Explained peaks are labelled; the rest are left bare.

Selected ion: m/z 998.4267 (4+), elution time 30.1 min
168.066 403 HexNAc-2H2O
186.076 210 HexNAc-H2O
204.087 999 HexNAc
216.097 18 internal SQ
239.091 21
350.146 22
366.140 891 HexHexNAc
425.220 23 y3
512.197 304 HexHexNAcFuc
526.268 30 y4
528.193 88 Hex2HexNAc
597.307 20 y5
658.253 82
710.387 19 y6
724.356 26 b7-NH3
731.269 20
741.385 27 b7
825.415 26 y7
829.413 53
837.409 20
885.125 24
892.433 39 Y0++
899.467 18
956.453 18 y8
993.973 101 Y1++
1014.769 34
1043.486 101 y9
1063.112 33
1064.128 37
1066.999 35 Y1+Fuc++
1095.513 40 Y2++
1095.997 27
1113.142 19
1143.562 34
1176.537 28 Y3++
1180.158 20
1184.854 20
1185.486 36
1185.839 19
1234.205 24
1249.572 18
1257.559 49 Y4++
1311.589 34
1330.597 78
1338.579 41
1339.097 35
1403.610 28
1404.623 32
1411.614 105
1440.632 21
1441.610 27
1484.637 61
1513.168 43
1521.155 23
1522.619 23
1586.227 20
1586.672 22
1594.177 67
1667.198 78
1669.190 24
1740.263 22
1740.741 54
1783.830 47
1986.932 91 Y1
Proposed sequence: ALSQQNVSMDLATFMK, glycosylated (about 2206 Da of glycan, composition uncertain), taking the precursor as the M+1 isotope peak
Est. probability: 0.90
Precursor neutral mass: 3989.678 Da

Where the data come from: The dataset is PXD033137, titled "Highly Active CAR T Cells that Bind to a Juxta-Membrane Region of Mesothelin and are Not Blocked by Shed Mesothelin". The sample material stems from Homo sapiens. The study maps the protease cleavage sites that release shed mesothelin (MSLN) from cells, to support an antibody and CAR T cells that bind the juxta-membrane region. Shed MSLN was immunoaffinity-purified from patient ascites, fractionated and trypsin-digested to identify its C-terminal ends by LC-MS. The sample: extract: anti-MSLN affinity-purified shed MSLN, trypsin digest; fraction: fraction 5. Enzyme: trypsin. Mass spectrometer used: Orbitrap Fusion.